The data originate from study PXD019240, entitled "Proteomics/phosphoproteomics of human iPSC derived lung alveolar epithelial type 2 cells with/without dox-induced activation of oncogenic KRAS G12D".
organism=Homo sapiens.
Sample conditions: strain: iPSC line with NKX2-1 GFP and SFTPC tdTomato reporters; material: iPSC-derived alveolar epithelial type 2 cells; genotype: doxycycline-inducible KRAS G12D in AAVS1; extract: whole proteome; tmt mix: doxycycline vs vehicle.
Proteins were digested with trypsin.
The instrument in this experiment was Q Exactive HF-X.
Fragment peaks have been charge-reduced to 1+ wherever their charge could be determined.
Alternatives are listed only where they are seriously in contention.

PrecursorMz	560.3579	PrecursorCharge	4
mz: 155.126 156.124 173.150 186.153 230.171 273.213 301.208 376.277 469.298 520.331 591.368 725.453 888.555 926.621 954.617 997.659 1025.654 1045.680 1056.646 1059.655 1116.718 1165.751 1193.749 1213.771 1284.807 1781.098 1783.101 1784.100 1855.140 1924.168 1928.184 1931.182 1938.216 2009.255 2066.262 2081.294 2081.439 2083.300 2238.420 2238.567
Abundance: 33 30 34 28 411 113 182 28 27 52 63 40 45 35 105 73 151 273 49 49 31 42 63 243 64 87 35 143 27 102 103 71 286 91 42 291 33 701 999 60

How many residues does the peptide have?
The peptide has 14 residues.

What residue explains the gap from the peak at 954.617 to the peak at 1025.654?
Difference 71.037, in line with alanine (A) (residue mass 71.037).

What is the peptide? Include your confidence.
(tmt)-APAQK(tmt)APAPK(tmt)ASGK(tmt)
How sure: secure

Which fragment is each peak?
376.277 -> y1 | 520.331 -> y3 | 591.368 -> y4 | 1045.680 -> y6 | 1116.718 -> y7 | 1213.771 -> y8 | 1284.807 -> y9 | 1938.216 -> y13 | 301.208 -> b1 | 469.298 -> b3 | 954.617 -> b5 | 1025.654 -> b6 | 1193.749 -> b8 | 273.213 -> a1 | 926.621 -> a5 | 997.659 -> a6 | 1165.751 -> a8 | 2238.420 -> p | 725.453 -> int PAQK(tmt)A | 230.171 -> cleaved tag

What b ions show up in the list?
b1, b3, b5, b6 and b8.